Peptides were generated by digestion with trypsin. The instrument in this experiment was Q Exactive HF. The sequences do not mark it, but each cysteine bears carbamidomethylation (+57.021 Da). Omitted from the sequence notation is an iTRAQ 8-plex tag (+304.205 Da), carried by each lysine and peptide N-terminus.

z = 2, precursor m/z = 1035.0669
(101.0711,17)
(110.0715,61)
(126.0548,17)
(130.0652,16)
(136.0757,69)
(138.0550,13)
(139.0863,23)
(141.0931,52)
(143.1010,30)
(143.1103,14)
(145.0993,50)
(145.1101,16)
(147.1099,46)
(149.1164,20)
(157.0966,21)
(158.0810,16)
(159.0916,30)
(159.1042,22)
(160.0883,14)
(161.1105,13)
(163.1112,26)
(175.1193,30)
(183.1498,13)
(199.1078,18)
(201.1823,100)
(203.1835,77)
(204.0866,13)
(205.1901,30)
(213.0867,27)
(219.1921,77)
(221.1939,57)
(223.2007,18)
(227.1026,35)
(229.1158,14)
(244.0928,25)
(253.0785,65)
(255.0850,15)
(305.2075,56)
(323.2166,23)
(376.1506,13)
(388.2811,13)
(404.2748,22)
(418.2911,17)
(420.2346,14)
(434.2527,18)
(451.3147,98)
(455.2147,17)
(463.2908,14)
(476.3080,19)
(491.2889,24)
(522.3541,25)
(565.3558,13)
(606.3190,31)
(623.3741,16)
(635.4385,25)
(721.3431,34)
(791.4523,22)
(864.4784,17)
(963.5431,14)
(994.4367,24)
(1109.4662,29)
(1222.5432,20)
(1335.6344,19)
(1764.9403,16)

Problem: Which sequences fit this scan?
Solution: WDDTGN[Deamidated]DIIVLAK
Assignment confidence: 0.95

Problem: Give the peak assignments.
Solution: 159.0916 (W immonium); 451.3147 (y1); 463.2908 (a1); 491.2889 (b1); 522.3541 (y2); 606.3190 (b2); 635.4385 (y3); 721.3431 (b3); 994.4367 (b6); 1109.4662 (b7); 1222.5432 (b8); 1335.6344 (b9)

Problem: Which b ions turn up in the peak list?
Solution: b1, b2, b3, b6, b7, b8 and b9.

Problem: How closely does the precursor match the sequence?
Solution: Expected m/z 1035.0724; deviation -5.3 ppm.